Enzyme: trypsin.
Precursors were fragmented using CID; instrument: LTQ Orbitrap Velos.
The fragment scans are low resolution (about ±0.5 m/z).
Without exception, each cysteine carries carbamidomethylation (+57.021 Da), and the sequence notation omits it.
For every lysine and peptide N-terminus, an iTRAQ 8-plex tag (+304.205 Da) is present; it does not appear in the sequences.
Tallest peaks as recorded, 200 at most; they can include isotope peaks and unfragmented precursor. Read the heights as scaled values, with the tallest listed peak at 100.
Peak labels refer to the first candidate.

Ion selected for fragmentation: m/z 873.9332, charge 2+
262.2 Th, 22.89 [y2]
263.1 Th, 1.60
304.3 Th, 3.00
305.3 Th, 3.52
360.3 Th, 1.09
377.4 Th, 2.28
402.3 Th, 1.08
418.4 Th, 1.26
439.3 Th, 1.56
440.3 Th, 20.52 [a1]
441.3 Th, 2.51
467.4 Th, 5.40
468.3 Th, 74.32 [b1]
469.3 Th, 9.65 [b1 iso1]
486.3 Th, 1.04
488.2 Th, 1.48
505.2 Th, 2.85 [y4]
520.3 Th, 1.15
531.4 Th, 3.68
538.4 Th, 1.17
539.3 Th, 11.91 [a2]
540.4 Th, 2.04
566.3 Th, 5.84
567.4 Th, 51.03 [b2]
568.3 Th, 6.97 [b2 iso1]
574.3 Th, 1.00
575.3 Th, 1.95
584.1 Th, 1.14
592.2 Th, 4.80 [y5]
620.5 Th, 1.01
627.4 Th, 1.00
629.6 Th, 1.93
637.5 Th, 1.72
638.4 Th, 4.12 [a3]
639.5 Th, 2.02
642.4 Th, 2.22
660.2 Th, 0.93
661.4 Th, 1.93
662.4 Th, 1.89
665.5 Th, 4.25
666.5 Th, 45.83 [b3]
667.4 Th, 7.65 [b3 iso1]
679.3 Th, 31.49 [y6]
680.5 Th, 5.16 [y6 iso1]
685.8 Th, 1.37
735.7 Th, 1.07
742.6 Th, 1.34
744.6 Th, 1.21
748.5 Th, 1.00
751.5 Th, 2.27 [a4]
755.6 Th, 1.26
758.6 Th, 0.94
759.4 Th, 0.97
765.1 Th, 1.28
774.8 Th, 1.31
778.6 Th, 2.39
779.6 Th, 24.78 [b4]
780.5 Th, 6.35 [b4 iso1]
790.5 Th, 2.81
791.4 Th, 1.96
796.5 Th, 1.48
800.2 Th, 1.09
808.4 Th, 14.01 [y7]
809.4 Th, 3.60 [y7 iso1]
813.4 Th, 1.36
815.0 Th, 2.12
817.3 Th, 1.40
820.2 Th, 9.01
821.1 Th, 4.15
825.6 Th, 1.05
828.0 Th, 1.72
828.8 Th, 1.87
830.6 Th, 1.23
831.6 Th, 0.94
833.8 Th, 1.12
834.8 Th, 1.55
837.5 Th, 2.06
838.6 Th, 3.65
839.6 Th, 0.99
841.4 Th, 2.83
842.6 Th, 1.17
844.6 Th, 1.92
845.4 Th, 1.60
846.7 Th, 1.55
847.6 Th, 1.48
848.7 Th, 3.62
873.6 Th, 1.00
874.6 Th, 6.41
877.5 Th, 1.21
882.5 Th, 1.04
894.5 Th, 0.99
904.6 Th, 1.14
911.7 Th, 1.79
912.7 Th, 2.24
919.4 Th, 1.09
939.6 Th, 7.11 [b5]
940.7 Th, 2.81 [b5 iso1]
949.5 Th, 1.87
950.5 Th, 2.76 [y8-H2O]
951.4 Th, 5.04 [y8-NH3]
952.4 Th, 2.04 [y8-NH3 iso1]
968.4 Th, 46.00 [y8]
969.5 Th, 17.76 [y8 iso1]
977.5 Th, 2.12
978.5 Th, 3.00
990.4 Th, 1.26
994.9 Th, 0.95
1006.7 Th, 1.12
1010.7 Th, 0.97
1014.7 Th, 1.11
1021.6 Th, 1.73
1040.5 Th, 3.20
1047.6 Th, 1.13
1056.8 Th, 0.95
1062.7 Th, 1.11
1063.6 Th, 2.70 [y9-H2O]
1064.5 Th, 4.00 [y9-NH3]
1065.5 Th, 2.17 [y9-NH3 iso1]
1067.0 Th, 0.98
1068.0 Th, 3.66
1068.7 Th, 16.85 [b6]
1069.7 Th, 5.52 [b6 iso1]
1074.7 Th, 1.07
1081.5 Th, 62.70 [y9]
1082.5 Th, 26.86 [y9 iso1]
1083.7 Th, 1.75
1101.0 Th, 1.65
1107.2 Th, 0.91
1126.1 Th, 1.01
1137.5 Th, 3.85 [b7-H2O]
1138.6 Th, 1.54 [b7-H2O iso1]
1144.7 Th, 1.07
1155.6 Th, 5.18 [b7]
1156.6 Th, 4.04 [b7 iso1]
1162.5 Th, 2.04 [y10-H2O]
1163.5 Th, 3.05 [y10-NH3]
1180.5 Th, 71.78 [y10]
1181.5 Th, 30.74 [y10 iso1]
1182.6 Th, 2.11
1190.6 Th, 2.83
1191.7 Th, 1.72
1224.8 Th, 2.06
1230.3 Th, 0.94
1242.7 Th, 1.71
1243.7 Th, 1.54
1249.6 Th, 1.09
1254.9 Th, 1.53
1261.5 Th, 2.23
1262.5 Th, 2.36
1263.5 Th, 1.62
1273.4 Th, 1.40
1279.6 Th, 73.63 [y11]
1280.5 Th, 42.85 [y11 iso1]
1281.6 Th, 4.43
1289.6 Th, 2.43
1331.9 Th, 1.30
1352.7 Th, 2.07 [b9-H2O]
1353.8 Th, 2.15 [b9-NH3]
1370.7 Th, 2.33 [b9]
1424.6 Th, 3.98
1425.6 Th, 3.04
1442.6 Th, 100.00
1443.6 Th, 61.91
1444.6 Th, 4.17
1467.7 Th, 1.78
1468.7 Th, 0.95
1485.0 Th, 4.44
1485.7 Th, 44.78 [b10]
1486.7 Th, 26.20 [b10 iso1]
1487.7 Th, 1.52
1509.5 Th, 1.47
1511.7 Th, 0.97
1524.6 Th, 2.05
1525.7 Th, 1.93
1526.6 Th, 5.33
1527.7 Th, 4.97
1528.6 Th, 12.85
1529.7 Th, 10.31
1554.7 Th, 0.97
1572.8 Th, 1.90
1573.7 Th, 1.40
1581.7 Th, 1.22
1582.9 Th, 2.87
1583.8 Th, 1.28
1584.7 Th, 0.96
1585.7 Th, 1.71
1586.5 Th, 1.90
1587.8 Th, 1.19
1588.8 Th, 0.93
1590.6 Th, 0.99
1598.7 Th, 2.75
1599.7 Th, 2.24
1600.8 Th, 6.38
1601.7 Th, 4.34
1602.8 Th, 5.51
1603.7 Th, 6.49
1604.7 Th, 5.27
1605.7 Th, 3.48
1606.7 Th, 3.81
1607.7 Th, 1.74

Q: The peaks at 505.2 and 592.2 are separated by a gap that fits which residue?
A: The gap is 87.0, which matches serine (S), residue mass 87.0.

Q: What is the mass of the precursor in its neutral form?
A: By the relation M = (m/z − 1.00728) × 2, M is 1745.852 Da.

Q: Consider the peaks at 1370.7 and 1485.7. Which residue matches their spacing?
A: Difference 115.0, in line with aspartate (D) (residue mass 115.0).

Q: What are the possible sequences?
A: YVVLCESSQDSR (0.99)

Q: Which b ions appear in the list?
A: b1, b2, b3, b4, b5, b6, b7, b9 and b10.

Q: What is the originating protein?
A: TBC1 domain family, member 15 (Tbc1d15, F7EZ89, Rattus norvegicus), residues 180 to 191.